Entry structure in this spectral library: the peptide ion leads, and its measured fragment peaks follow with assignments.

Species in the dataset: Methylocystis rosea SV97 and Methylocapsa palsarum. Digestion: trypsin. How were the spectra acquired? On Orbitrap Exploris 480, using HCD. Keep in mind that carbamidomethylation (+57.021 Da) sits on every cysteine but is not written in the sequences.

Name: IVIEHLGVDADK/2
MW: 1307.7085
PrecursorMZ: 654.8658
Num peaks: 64
147.113 24 y1
185.166 100 a2
213.161 90 b2
213.188 3
215.140 6 int. IE-CO
223.157 3 int. HL-CO
226.119 3
243.135 11 int. IE
244.133 3 y2-H2O
251.152 5 int. HL
262.141 16 y2
267.110 7 int. EH
326.246 15 b3
327.244 2
333.179 22 y3
342.205 4 int. VIE
362.186 3 int. IEH-H2O
380.196 18 int. IEH
407.245 3 int. HLGV
408.190 3
427.724 36 y8^2
448.206 12 y4
455.291 5 b4
479.265 3 int. VIEH
483.236 10 y9-H2O^2
492.247 16 y9^2
493.277 6 int. IEHL
522.269 6
536.282 3
539.778 3 y10-H2O^2
547.274 4 y5
548.788 60 y10^2
564.355 9 a5
589.322 4 y11-H2O^2
592.350 19 b5
598.321 29 y11^2
604.297 55 y6
606.294 3
646.354 2 precursor-NH3^2
649.366 4
677.444 5
705.440 11 b6
706.434 5
708.335 6
717.383 37 y7
762.438 5
764.400 6
833.523 3
836.437 5 y8-H2O
837.394 5
838.376 4
854.442 54 y8
861.519 5 b8
950.457 7
965.472 11 y9-H2O
976.549 11 b9
983.486 42 y9
1047.591 5 b10
1078.539 3
1096.270 3
1096.570 64 y10
1162.623 9 b11
1195.627 3
1196.651 5
Confidence: 99%

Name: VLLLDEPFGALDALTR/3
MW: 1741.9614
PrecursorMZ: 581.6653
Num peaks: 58
166.087 56
175.121 8 y1
177.642 6
178.054 41
185.132 7 int. AL
185.166 38 a2
199.182 11 int. LL-CO
200.141 10
210.026 8
211.011 100
213.007 11
213.160 37 b2
217.135 18
227.178 13 int. LL
229.118 10 int. LD
254.152 8
255.205 10
265.154 13
269.380 7
276.170 8 y2
326.244 15 b3
342.207 15 int. LLD
357.069 17
358.156 13
359.071 10
361.030 8
379.168 8
389.254 17 y3
425.469 7
429.226 19
442.216 9
457.224 14
460.293 40 y4
477.005 21
530.797 24 y10^2
531.290 7
541.289 17
542.308 8
554.366 13 b5
564.240 9
575.319 99 y5
584.332 8
683.402 26 b6
688.406 44 y6
706.363 35
759.442 20 y7
767.393 12
816.459 61 y8
870.421 9
898.433 18
963.526 13 y9
964.544 10
984.545 10 b9
1060.584 26 y10
1264.442 8
1304.664 9 y12
1323.990 9
1601.168 8
Confidence: 99%

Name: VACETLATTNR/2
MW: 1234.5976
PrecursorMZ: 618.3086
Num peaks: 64
133.044 43 imm(C(cam))
133.056 2
143.119 32 a2
171.078 2
171.114 26 b2
175.120 6 y1
199.073 6
204.082 4 int. AC-CO
215.049 3
232.077 15 int. AC
240.136 4
262.088 14 int. CE-CO
270.111 4
272.071 2 int. CE-H2O
289.164 5 y2
290.082 29 int. CE
290.124 2
303.150 6 a3
331.145 23 b3
341.186 2
361.119 9 int. ACE
369.179 6
373.122 11 int. CET-H2O
379.715 2 y7-H2O^2
390.213 16 y3
391.131 13 int. CET
391.200 2
432.194 2 a4
444.157 5
458.212 2
460.189 6 b4
461.198 2
462.169 5 int. ACET
474.237 2 y4-NH3
486.205 5
491.260 47 y4
504.216 3 int. CETL
515.244 5
515.741 5
524.251 25 y9-H2O^2
529.245 3
533.256 19 y9^2
543.227 5 b5-H2O
544.293 2 y5-H2O
545.283 3
557.241 6
559.771 5 y10-H2O^2
561.236 3 b5
562.298 89 y5
575.253 4
609.308 3 precursor-H2O^2
646.303 2
656.317 3 b6-H2O
675.382 59 y6
732.406 3
745.362 2 b7
758.421 3 y7-H2O
776.430 100 y7
887.460 9 y8-H2O
905.474 66 y8
907.492 2
1047.492 4 y9-H2O
1065.506 52 y9
1136.544 20 y10
Confidence: 99%